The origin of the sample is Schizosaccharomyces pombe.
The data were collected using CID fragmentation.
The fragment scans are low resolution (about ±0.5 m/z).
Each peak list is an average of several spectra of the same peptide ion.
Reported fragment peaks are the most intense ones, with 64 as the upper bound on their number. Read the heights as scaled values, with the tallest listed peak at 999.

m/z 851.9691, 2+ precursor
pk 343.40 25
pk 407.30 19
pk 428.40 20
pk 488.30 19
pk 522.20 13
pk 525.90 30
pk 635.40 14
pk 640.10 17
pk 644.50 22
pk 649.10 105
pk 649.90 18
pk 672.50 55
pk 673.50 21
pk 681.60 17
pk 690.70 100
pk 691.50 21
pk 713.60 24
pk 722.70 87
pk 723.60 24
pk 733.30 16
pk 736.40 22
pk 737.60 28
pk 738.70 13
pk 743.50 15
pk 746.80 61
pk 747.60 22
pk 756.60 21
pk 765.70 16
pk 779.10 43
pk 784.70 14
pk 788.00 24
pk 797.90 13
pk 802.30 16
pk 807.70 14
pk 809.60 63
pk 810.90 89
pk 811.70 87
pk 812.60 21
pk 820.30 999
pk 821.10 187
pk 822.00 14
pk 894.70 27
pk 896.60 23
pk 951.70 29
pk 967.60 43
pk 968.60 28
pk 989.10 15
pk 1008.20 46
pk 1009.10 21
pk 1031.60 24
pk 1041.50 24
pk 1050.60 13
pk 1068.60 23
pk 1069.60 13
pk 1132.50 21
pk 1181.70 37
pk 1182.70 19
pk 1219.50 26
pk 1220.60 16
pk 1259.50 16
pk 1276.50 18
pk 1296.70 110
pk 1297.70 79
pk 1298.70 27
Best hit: AFLRAIHSATLDM[+15.9949]LK
Chance of being right: 99%
Elemental formula: C76H127N21O21S | Cleavages seen: 8 of 14
Peak assignments: 407.30 (y3), 635.40 (y5), 644.50 (a6), 649.10 (b12++), 672.50 (b6), 673.50 (b6 iso1), 722.70 (b13++), 736.40 (y6), 809.60 (b7), 896.60 (b8), 967.60 (b9), 968.60 (b9 iso1), 1031.60 (y9), 1068.60 (b10), 1069.60 (b10 iso1), 1181.70 (b11), 1182.70 (b11 iso1), 1296.70 (b12), 1297.70 (b12 iso1)